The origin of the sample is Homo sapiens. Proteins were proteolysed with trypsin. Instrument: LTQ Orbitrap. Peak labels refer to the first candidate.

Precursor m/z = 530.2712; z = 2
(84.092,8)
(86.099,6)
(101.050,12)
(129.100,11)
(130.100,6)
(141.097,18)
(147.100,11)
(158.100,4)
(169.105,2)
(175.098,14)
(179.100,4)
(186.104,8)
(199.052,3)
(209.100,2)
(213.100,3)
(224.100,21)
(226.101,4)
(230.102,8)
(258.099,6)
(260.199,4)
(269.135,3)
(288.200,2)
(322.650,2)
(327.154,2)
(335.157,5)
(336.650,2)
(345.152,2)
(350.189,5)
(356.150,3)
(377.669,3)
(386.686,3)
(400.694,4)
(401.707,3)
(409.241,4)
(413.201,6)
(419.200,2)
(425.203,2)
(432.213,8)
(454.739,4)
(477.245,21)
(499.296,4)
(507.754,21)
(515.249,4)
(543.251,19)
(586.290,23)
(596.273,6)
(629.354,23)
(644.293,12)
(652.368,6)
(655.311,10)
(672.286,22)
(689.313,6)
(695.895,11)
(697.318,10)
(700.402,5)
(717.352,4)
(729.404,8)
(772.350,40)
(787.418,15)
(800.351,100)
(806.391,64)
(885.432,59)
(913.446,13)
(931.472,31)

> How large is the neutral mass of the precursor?
1058.528 Da, calculated as (m/z − 1.00728) × 2.

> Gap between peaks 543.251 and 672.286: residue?
The peaks are 129.035 apart, matching glutamate (E) with residue mass 129.043.

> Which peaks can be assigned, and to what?
260.199: y2, 931.472: y7, 543.251: b4, 672.286: b5, 336.650: b5²⁺, 800.351: b6, 913.446: b7, 499.296: y4-H2O, 86.099: imm. L/I

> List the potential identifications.
(+57.02)-AEEREQIK (85%)